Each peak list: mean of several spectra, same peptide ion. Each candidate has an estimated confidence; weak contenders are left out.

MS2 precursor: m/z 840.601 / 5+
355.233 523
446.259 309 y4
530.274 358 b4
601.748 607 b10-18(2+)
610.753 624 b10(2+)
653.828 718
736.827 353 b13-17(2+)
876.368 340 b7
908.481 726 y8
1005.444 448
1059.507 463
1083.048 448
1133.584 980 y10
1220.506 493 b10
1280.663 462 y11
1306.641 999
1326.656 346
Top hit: RMIEAC[Carbamidomethyl]DENTIGVVPTFGVTYTGN[Deamidated]YEFPQPLHDALDK
Probability correct: 0.60

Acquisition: Taxonomy: Escherichia coli. Ions fragmented via HCD.